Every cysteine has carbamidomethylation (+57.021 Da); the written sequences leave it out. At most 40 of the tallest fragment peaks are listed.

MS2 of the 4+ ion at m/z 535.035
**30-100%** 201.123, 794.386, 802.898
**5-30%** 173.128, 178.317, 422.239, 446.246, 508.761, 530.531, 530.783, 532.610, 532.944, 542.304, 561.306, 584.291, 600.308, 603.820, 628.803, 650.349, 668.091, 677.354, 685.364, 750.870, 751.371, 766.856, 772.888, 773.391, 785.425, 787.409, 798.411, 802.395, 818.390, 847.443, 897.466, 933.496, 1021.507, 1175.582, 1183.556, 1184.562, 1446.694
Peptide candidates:
- RNGTLPEFTPSEVLGHINR (strong, 90%)
PTMs: none
Calculated monoisotopic mass: 2136.1076 Da
Intensity explained: 29%
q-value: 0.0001
Observed mass: 2136.111 Da
Order not fixed by the main ion series: R1-G3, P6-E7, P10-I17, N18-R19
Fragment matches: 446.246 [c4], 508.761 [b9(2+)], 530.531 [p-H2O(4+)], 530.783 [p-H2O(4+) iso1], 532.610 [y14(3+)], 532.944 [y14(3+) iso1], 542.304 [b5], 561.306 [y10(2+)], 603.820 [z11(2+)], 677.354 [z12(2+)], 685.364 [y12(2+)], 751.371 [b7-NH3], 785.425 [c7], 798.411 [y14(2+)], 897.466 [z16(2+)], 933.496 [c17(2+)]

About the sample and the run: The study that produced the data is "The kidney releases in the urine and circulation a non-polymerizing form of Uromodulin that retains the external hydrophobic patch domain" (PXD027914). The sample: organism: Homo sapiens; method: Orbitrap Fusion Lumos, trypsin digest, EThcD. The digest was prepared with trypsin. Fragmentation mode: EThcD.